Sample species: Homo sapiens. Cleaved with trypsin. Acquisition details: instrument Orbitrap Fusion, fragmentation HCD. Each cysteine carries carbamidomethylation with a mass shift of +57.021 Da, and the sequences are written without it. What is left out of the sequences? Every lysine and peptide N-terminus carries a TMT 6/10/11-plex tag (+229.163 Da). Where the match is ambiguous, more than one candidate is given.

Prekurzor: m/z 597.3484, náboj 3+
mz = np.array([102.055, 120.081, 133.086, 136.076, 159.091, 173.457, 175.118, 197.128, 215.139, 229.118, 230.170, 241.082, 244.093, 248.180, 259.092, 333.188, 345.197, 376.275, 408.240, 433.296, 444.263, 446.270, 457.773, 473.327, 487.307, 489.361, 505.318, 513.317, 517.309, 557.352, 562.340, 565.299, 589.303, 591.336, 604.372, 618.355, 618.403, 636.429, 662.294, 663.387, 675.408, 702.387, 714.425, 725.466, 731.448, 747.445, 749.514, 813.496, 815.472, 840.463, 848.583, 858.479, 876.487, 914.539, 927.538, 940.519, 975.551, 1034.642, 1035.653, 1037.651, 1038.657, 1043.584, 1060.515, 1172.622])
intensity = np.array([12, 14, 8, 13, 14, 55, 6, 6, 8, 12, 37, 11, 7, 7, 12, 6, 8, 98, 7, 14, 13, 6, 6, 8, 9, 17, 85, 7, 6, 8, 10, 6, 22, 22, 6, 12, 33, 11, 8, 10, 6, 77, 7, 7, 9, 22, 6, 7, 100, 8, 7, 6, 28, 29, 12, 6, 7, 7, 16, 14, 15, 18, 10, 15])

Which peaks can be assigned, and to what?
376.275 → y1
505.318 → y2
618.403 → y3
747.445 → y4
876.487 → y5
975.551 → y6
444.263 → y9³⁺
589.303 → b3
702.387 → b4
815.472 → b5
914.539 → b6
1043.584 → b7
1172.622 → b8
487.307 → y2-H2O
858.479 → y5-H2O
591.336 → parent-H2O³⁺
229.118 → internal-VE
241.082 → internal-EE-H2O
259.092 → internal-EE
102.055 → Imm-E
230.170 → tag ion

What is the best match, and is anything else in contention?
TEELLVEEIEK
How sure: strong